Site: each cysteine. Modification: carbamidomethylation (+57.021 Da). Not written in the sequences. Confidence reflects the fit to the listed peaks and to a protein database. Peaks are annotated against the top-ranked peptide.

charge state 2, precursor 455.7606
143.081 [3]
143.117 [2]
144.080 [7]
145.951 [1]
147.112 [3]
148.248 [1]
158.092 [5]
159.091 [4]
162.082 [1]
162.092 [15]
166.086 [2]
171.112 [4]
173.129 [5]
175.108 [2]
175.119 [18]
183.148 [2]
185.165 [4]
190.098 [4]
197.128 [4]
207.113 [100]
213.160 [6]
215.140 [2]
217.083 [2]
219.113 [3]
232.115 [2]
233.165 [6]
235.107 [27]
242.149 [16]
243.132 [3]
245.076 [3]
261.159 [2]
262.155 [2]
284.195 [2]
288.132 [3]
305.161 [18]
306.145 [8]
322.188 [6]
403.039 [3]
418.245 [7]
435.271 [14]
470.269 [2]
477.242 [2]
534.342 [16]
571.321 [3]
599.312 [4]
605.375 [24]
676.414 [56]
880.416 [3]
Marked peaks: 143.081 (internal AA) | 143.117 (internal AV-CO) | 158.092 (y(1)-NH3+) | 171.112 (internal AV) | 175.119 (y(1)+) | 185.165 (internal VI-CO) | 207.113 (a(2)+) | 213.160 (internal VI) | 219.113 (internal FA) | 233.165 (internal IF-CO) | 235.107 (b(2)+) | 242.149 (internal AAV) | 261.159 (internal IF) | 284.195 (internal AVI) | 288.132 (b(3)-H2O+) | 305.161 (y(2)-NH3+) | 306.145 (b(3)+) | 322.188 (y(2)+) | 418.245 (y(3)-NH3+) | 435.271 (y(3)+) | 534.342 (y(4)+) | 571.321 (b(6)-H2O+) | 605.375 (y(5)+) | 676.414 (y(6)+)
Call: SFAAVIFR
Probability correct: 99%
Mods: none
Molecular formula: C44H67N11O10
Theoretical neutral mass: 909.5072 Da
Precursor error: -0.6 ppm
Backbone bonds with an ion: 6 of 7
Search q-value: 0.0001
Species: Madurella mycetomatis
Measured neutral mass: 909.507 Da
Order not shown by the fragments: S1-F2

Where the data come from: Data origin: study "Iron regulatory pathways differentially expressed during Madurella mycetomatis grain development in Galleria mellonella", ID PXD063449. Species of origin: Madurella mycetomatis. Mycelia grown 7 days in iron-deplete medium, ground in liquid nitrogen, SDS lysis, FASP tryptic digest; 250 ng peptides on Dionex RSLCnano with Q Exactive, 2 h 13 min gradient, Top15 DDA; Proteome Discoverer search. Recorded for this sample: strain: MM55; material: mycelia; treatment: iron limitation; time: 7 days; medium: iron-deplete yeast nitrogen base with glucose and glutamine, pH 6.5; extract: SDS lysate, FASP tryptic digest. Protein cleavage by trypsin. Recorded with HCD fragmentation (instrument: Q Exactive).